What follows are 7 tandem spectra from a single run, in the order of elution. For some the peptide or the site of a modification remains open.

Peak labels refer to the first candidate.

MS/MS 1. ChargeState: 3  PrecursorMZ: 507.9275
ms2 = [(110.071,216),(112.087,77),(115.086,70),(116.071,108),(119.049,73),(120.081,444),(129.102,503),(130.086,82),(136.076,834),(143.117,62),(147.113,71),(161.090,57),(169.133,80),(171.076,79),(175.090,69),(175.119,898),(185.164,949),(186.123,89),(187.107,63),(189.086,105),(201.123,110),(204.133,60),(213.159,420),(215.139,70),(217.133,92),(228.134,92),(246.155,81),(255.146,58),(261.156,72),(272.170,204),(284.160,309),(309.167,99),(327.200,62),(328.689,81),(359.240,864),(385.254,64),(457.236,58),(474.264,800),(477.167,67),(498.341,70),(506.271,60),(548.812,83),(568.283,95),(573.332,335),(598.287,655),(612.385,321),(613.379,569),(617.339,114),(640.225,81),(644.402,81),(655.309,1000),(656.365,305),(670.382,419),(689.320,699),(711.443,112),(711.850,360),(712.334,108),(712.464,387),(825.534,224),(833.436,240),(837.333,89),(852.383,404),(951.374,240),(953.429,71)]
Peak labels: no assignments
Top candidate: unidentified
Neutral mass: 1520.761 Da

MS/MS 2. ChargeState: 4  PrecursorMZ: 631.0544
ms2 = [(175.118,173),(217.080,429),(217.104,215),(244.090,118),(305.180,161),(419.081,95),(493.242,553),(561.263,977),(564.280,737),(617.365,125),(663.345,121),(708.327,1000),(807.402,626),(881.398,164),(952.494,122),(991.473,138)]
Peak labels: no assignments
Top candidate: none found
Neutral mass: 2520.188 Da

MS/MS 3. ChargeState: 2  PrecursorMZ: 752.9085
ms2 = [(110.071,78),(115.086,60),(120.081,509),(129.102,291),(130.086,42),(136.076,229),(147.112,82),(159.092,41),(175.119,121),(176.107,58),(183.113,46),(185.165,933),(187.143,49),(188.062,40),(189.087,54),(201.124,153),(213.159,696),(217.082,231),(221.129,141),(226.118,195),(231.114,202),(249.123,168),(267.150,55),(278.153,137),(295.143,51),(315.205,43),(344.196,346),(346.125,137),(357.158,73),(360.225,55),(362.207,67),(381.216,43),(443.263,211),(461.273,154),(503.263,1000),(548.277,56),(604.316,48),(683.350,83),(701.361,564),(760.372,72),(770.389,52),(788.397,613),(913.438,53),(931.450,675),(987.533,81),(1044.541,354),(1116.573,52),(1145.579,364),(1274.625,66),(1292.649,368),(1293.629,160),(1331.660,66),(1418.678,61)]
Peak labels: no assignments
Top candidate: no peptide assigned
Neutral mass: 1503.802 Da

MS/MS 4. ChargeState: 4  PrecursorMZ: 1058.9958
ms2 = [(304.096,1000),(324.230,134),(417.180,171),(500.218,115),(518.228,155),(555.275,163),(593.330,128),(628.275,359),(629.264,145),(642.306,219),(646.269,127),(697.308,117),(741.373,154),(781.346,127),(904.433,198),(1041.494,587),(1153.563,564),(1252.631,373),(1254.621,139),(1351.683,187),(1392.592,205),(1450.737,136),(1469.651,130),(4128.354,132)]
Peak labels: no assignments
Top candidate: no confident match
Neutral mass: 4231.954 Da
Some peaks fit a peptide that may have been co-isolated: DMGLTQPILGPDGFNDEKYVEGAGAANTNNVHYVSGYSTK (4+), giving b(3) 304.096, b(4) 417.180, b(5) 518.228, y(5) 555.275, y(6) 642.306, y(7) 741.373, y(9) 1041.494

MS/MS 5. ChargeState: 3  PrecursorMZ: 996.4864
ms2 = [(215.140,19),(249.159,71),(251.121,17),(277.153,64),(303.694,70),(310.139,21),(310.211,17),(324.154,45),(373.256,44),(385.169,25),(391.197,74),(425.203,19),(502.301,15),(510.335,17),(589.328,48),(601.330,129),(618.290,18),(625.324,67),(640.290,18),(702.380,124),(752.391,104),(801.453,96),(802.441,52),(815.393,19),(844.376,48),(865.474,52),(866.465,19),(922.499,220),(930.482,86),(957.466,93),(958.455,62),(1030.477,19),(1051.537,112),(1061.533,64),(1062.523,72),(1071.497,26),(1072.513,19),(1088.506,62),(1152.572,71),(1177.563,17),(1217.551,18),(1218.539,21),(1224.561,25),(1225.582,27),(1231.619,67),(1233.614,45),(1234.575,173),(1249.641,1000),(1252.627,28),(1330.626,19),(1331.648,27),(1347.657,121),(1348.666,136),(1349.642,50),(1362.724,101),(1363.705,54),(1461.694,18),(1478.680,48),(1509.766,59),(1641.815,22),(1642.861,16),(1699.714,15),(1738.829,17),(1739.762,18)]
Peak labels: no assignments
Top candidate: unknown
Neutral mass: 2986.437 Da

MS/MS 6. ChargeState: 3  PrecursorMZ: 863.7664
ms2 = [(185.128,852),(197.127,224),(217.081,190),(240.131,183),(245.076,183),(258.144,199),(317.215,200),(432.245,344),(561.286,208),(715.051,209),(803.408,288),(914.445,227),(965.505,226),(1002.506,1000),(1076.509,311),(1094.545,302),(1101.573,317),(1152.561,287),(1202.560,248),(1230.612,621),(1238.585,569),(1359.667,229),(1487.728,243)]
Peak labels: no assignments
Top candidate: no reliable match
Neutral mass: 2588.277 Da

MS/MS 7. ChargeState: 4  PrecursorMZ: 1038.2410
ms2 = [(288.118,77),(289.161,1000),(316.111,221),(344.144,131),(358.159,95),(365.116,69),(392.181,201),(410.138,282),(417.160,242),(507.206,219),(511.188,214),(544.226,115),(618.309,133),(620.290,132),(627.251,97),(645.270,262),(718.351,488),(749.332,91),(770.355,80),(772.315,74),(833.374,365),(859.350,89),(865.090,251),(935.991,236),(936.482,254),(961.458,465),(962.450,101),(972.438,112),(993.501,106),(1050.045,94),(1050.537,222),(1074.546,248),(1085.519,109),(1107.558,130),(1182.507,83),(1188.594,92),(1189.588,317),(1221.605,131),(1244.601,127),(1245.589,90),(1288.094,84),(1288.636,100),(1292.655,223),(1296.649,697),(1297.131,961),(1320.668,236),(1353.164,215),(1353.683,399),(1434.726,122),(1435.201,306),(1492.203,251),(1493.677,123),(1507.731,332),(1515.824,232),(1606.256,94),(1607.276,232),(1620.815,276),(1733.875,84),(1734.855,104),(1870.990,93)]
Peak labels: no assignments
Top candidate: no confident match
Neutral mass: 4148.935 Da

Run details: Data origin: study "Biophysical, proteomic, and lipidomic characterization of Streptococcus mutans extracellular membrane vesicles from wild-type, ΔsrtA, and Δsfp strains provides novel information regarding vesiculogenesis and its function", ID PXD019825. Sampled organism(s): Streptococcus mutans serotype C. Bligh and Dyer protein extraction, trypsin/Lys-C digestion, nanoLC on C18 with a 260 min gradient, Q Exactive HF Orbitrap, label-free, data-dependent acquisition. Sample conditions: material: cytoplasmic membrane; medium: Terleckyj defined medium; genotype: srtA deletion. Enzymatic digestion was performed using trypsin. The data come from Q Exactive HF.